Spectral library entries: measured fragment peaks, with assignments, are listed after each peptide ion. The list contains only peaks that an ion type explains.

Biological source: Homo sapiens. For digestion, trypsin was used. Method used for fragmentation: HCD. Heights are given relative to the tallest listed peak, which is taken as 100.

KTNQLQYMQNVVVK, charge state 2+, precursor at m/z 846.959
129.10  100% "y1-H2O"; 246.18  94% "y2"; 147.11  84% "y1"; 1108.58  62% "y9"; 625.30  58% "b10++"
838.45  55% "p-NH3++"; 674.83  54% "b11++"; 980.52  54% "y8"; 876.46  52% "b7"; 1007.49  51% "b8"
136.08  47% "Imm-Y"; 345.25  47% "y3"; 1221.67  43% "y10"; 1348.67  42% "b11"; 713.39  42% "b6"
1249.61  39% "b10"; 243.11  38% "int NQ"; 130.09  35% "y1-NH3"; 585.33  35% "b5"; 1447.73  33% "b12"
817.46  28% "y7"; 455.22  27% "b4-NH3"; 686.41  26% "y6"; 616.79  25% "b10-NH3++"; 1135.54  24% "b9"
837.94  24% "p-H2O++"; 1546.82  22% "b13"; 568.31  21% "b5-NH3"; 666.32  13% "b11-NH3++"; 696.37  12% "b6-NH3"
344.19  11% "b3"
P(correct): 99%

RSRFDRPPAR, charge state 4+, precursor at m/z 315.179
343.21  100% "y3"; 331.67  85% "b5++"; 401.21  83% "b6-NH3++"; 175.12  71% "y1"; 440.26  68% "y4"
367.87  59% "y9+++"; 246.16  47% "y2"; 298.68  42% "y5++"; 273.48  40% "b6+++"; 112.09  35% "Imm-R-NH3"
120.08  31% "Imm-F"; 356.20  30% "y6++"; 220.63  29% "y4++"; 429.73  27% "y7++"; 200.62  21% "b3++"
542.79  14% "y9-NH3++"; 158.09  11% "y1-NH3"; 244.14  11% "b2"; 310.92  10% "p-NH3++++"; 229.13  10% "y2-NH3"
326.18  10% "y3-NH3"; 383.21  10% "b3-NH3"; 311.17  9% "p-NH3++++ M+1"; 310.68  9% "p-H2O++++"; 423.24  8% "y4-NH3"
645.31  8% "b5-NH3"; 422.25  7% "y4-H2O"; 323.16  7% "b5-NH3++"
P(correct): 99%

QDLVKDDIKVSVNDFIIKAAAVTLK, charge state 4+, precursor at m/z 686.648
682.64  100% "p-H2O++++ M+2"; 129.10  93% "y1-H2O"; 682.40  90% "p-H2O++++ M+1"; 795.47  69% "y15++"; 682.15  63% "p-H2O++++"
845.00  47% "y16++"; 673.42  46% "y7"; 644.07  34% "y18+++"; 797.37  32% "b7-NH3"; 801.53  29% "y8"
213.16  26% "int LV"; 763.45  23% "y21+++"; 814.39  21% "b7"; 587.89  14% "y11++"; 120.08  12% "Imm-F"
357.18  12% "b3"; 472.24  11% "int KDDI"; 147.11  11% "y1"; 242.19  10% "y2-H2O"; 606.37  10% "y17+++"
244.09  9% "b2"; 776.89  8% "b14-NH3++"; 401.27  8% "y8++"; 720.75  7% "y20+++"; 906.49  7% "b16-H2O++"
130.09  7% "y1-NH3"; 227.18  6% "int II"; 227.07  5% "b2-NH3"; 187.11  4% "int VS"
P(correct): 99%